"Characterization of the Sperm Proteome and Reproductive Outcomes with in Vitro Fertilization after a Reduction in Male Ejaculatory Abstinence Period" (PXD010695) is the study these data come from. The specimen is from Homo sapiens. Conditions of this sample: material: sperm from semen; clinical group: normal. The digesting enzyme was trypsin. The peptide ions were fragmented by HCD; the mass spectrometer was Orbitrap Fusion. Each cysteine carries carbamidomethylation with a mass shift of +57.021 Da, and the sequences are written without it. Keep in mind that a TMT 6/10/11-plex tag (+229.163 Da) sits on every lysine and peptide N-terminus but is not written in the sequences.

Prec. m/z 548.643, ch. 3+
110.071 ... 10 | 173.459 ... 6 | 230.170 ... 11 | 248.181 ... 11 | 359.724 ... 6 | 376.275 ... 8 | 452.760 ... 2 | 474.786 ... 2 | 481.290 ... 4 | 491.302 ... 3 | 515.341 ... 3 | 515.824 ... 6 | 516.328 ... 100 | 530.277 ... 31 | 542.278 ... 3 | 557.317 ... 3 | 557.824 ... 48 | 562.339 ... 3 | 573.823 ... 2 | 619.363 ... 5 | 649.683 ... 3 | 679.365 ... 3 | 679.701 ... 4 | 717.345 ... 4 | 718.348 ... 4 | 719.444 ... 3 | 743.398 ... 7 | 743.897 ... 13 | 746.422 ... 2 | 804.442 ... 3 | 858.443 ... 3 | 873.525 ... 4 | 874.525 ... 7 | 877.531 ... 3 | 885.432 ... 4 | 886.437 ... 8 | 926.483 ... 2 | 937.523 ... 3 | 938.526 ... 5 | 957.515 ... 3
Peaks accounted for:
376.28 → y1
562.34 → y3
359.72 → y4++
452.76 → y6++
557.82 → y8++
679.37 → y10++
530.28 → b3
926.48 → b7
230.17 → tag ion
Leading candidate: GQDPLADRGEK (prob. 0.99)
Molecular formula: C64[13C]8H120N18[15N]2O23
Theoretical neutral mass: 1642.9044 Da
Matched intensity: 32%
Backbone bonds with an ion: 6 of 10
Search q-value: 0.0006
Protein's organism: Homo sapiens
Precursor neutral mass: 1642.907 Da